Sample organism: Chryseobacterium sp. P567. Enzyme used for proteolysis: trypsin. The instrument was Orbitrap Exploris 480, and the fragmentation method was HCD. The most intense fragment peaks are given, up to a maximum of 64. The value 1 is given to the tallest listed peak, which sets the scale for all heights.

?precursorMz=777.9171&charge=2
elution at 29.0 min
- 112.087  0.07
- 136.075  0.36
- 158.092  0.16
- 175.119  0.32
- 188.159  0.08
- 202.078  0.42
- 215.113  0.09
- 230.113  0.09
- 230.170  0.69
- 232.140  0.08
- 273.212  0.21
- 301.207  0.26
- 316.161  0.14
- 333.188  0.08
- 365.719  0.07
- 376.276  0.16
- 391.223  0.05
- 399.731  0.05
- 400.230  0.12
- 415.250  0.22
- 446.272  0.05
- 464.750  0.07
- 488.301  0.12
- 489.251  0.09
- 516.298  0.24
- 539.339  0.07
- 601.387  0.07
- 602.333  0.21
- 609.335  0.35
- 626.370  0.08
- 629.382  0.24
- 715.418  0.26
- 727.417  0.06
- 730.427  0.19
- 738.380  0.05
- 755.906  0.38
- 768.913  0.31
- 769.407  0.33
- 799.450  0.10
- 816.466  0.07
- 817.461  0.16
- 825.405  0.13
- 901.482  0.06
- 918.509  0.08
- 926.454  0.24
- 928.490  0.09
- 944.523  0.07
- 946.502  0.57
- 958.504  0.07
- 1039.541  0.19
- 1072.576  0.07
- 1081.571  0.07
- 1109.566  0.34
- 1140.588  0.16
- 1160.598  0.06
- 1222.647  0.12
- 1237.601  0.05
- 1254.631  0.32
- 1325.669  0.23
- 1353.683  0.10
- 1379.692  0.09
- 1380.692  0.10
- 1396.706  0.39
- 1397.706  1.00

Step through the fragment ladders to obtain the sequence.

The neutral mass of the precursor (m/z 777.9171, 2+) is 1553.820 Da.

Stepping through the y ions from the C-terminus, beginning from water plus a proton (19.018):
y1 175.119: +156.101 = R
y2 232.140: +57.021 = G
y3 333.188: +101.048 = T
y4 446.272: +113.084 = L/I
y5 609.335: +163.063 = Y
y6 738.380: +129.045 = E
y7 825.405: +87.025 = S
y8 926.454: +101.049 = T
y9 1039.541: +113.087 = L/I
y10 1140.588: +101.047 = T
y11 1254.631: +114.043 = N
From the last y ion to the intact peptide (MH+): 300.20 = A with the terminal +229.16

Beginning at a proton (1.007), read the b ions from the N-terminus:
b1 301.207: +300.200 = A with the terminal +229.16
b2 415.250: +114.043 = N
b3 516.298: +101.048 = T
b4 629.382: +113.084 = L/I
b5 730.427: +101.045 = T
b6 817.461: +87.034 = S
b7 946.502: +129.041 = E
b8 1109.566: +163.064 = Y
b9 1222.647: +113.081 = L/I
Delta (MH+ - H2O - last b): 314.17 = a gap that this step does not resolve

The peptide that matches is (tmt)-ANTLTSEYLTGR, with a calculated mass of 1553.825 Da. The mass differences alone cannot distinguish L from I.

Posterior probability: 99%
Fragment assignments:
mz,ion
175.119,y1
232.140,y2
333.188,y3
446.272,y4
609.335,y5
738.380,y6
825.405,y7
926.454,y8
1039.541,y9
1140.588,y10
1254.631,y11
301.207,b1
415.250,b2
516.298,b3
629.382,b4
730.427,b5
817.461,b6
946.502,b7
1109.566,b8
1222.647,b9
158.092,y1-NH3
215.113,y2-NH3
316.161,y3-NH3
1237.601,y11-NH3
799.450,b6-H2O
928.490,b7-H2O
273.212,a1
488.301,a3
601.387,a4
918.509,a7
1081.571,a8
768.913,prec-H2O++
769.407,prec-NH3++
112.087,immonium R-NH3
136.075,immonium Y
230.170,intact tag